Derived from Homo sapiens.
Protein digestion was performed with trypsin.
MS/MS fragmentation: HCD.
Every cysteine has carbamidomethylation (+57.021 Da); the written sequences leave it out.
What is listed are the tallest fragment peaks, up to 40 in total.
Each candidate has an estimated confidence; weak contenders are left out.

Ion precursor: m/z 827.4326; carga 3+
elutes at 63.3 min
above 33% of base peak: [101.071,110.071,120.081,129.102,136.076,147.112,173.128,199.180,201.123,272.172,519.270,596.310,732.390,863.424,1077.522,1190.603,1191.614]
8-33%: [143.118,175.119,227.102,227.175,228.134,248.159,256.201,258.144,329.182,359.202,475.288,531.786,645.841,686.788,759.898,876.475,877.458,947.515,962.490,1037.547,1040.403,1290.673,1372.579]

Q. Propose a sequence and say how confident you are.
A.
  IKHVQNQVDEVIDVMQENITK (99%)

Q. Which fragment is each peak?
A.
m/z 129.10: y1-H2O
m/z 1077.52: y9
m/z 596.31: b10^2+
m/z 863.42: y7
m/z 1191.61: b10
m/z 101.07: immonium Q
m/z 1190.60: y10
m/z 147.11: y1
m/z 110.07: immonium H
m/z 732.39: y6
m/z 645.84: b11^2+
m/z 531.79: b9^2+
m/z 759.90: b13^2+
m/z 1290.67: b11
m/z 475.29: y4
m/z 962.49: y8
m/z 248.16: y2
m/z 329.18: internal NIT

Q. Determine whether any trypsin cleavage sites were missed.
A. missed=1; after K2.